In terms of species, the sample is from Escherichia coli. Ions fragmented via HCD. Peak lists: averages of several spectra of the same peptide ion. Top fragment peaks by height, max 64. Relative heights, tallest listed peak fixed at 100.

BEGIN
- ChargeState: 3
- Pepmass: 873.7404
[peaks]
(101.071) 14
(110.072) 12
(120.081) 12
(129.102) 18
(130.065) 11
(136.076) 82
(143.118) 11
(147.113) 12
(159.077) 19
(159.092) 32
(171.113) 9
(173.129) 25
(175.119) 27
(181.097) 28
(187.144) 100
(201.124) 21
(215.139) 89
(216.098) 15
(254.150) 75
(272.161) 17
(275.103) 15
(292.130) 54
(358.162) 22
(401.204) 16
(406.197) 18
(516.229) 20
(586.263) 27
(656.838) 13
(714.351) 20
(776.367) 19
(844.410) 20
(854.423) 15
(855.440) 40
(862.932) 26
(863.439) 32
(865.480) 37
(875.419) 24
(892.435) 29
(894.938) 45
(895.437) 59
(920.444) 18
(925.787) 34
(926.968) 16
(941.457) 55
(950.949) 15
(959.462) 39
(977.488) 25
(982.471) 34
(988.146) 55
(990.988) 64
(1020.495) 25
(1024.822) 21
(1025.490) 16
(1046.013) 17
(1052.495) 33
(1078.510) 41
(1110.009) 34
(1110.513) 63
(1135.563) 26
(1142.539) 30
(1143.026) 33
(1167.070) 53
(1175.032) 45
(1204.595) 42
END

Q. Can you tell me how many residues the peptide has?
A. Its length is 22 residues.

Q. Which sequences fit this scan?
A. ASIEDWETM[+15.9949]IDTNNKGLVYM[+15.9949]TR (confidence 0.99)

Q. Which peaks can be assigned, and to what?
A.
Y immonium	136.076
b3-H2O	254.150
y18++ 13C	1110.513
y15++ 13C	895.437
y15++	894.938
y7	855.440
y16++	959.462
y18++	1110.009
y17++	1052.495
W immonium	159.092
y15-CH4SO++ 13C	863.439
y1	175.119
y4	586.263
y15-CH4SO++	862.932
y17-CH4SO++	1020.495
internal IED	358.162
b5	516.229
y14++	844.410
y12++	714.351
b2	159.077
b3	272.161
b4	401.204
y16-NH3++	950.949
y11++	656.838

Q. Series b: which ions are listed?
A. b2, b3, b4 and b5.

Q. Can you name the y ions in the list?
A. y1, y4, y7, y11, y12, y14, y15, y16, y17 and y18.

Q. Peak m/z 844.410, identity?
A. The m/z 844.410 peak is y14++, meaning the last 14 residues (MIDTNNKGLVYMTR), charge 2+.